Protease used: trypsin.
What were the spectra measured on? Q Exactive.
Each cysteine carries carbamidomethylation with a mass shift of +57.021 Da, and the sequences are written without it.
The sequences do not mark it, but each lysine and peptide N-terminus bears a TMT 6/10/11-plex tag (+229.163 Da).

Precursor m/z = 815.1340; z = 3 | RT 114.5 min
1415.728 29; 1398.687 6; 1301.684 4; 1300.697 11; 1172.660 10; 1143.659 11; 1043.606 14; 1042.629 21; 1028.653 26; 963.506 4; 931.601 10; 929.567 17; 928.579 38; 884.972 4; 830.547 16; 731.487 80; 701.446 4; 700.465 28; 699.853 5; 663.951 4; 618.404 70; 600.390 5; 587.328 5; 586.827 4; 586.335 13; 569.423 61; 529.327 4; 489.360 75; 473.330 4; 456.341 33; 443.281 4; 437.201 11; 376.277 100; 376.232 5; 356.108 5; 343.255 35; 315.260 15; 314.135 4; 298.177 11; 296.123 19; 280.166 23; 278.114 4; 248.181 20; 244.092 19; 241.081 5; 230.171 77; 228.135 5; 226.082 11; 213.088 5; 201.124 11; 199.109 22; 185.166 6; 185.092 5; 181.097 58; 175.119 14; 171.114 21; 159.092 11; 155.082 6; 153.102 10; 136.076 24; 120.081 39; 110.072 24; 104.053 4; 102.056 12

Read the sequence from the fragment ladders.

The precursor is at m/z 815.1340, its charge is 3+, and its neutral mass is 2442.380 Da.

The y-ion series, read from the C-terminus, with a start of 19.018 (water plus a proton):
y1 376.277: +357.259 = K(+229.16)
y2 489.360: +113.083 = L/I
y3 618.404: +129.044 = E
y4 731.487: +113.083 = L/I
y5 830.547: +99.060 = V
y6 931.601: +101.054 = T
y7 1028.653: +97.052 = P
Final y -> MH+: 1414.73 = a gap, not read here

The b series goes from the N-terminus, and its starting value is a proton (1.007):
b1 343.255: +342.248 = L/I with the terminal +229.16
b2 456.341: +113.086 = L/I
b3 569.423: +113.082 = L/I
b4 700.465: +131.042 = M
b6 928.579: +228.114 = tentatively D + L/I, or E + V, order unknown
b7 1042.629: +114.050 = N
b9 1300.697: +258.068 = a mass that would fit E + E
b10 1415.728: +115.031 = D

Partial sequence: LLLM[228.114 Da]N[258.068 Da]DPTVLELK. L is written for L/I.

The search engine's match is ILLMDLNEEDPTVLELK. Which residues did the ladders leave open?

- DL: calculated 228.111, observed 228.114
- EE: calculated 258.085, observed 258.068
Total: 2442.370 Da calculated, 2442.380 Da from the precursor.

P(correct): 0.99
Peak annotations:
mz,ion
376.277,y1
489.360,y2
618.404,y3
731.487,y4
830.547,y5
931.601,y6
1028.653,y7
343.255,b1
456.341,b2
569.423,b3
700.465,b4
928.579,b6
1042.629,b7
1300.697,b9
1415.728,b10
600.390,y3-H2O
1398.687,b10-NH3
315.260,a1
171.114,int(PT-CO)
181.097,int(PT-H2O)
185.092,int(DP-CO)
199.109,int(PT)
201.124,int(TV)
213.088,int(DP)
226.082,int(NE-H2O)
228.135,int(LN)
244.092,int(NE)
280.166,int(PTV-H2O)
296.123,int(DPT-H2O)
298.177,int(PTV)
314.135,int(DPT)
102.056,immonium E
104.053,immonium M
230.171,tag ion